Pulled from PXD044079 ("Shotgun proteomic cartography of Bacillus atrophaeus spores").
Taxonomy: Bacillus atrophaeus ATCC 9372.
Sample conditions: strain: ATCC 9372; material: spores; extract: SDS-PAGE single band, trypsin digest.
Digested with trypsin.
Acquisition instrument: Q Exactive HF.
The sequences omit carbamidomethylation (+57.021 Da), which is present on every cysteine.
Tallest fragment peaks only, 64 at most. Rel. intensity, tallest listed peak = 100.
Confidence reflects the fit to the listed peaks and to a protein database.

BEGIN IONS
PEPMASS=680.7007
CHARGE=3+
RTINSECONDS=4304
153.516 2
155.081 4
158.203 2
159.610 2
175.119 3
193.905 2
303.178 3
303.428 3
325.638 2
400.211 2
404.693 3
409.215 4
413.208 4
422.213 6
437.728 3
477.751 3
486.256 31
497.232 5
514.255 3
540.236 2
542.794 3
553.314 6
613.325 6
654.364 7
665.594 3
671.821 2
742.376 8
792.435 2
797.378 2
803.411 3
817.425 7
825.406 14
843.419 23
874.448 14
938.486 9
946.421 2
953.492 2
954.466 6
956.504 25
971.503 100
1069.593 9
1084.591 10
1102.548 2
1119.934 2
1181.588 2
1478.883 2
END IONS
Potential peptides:
* KAEANVETILPGYTHLQR (99%)
PTMs: none | Elemental formula: C90H146N26O28 | Calculated mass: 2039.0800 Da | Explained intensity: 89% | Backbone bonds with an ion: 12 of 17 | Protein match: Argininosuccinate lyase (argH, A0ABM5M037) | Location: 142-159 | Order not shown by the fragments: K1-N5, H15-L16
Peak assignments: int PG (155.081), y_1 (175.119), y_2 (303.178), y_6-18^2 (400.211), y_6^2 (409.215), b_8-18^2 (413.208), b_8^2 (422.213), y_7^2 (437.728), y_8-17^2 (477.751), y_8^2 (486.256), b_5-17 (497.232), b_5 (514.255), y_9^2 (542.794), y_4 (553.314), b_6 (613.325), y_5 (654.364), b_7 (742.376), y_6 (817.425), b_8-18 (825.406), b_8 (843.419), y_7 (874.448), b_9-18 (938.486), y_8-18 (953.492), y_8-17 (954.466), b_9 (956.504), y_8 (971.503), b_10 (1069.593), y_9 (1084.591)